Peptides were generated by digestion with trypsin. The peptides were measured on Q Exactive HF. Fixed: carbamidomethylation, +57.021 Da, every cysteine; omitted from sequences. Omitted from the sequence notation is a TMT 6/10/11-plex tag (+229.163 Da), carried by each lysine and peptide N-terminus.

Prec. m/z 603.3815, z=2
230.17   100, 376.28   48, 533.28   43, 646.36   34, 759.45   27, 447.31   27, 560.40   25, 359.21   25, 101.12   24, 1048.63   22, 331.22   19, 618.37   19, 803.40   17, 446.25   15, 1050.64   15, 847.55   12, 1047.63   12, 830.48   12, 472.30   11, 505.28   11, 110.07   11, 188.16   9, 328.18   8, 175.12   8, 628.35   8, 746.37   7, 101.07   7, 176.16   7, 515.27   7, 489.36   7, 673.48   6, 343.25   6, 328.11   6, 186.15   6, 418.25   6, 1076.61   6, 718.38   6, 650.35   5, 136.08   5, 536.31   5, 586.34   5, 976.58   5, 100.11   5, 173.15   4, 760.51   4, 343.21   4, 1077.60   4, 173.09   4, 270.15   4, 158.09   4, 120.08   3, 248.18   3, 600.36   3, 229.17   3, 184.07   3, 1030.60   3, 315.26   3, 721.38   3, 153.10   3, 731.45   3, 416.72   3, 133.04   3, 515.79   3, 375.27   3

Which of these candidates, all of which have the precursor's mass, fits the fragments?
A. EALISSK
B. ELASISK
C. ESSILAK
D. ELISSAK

Final answer: C, ESSILAK. In terms of matched b and y ions, the counts are 4 for A, 5 for B, 12 for C and 7 for D.

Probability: 99%
Annotated peaks:
ion	m/z
tag ion	230.17
y1	376.28
b3	533.28
b4	646.36
b5	759.45
y2	447.31
y3	560.40
b1	359.21
a1	331.22
a4	618.37
b2	446.25
y6	847.55
b6	830.48
a3	505.28
b4-H2O	628.35
b3-H2O	515.27
y4	673.48
a2	418.25
y5	760.51
a5	731.45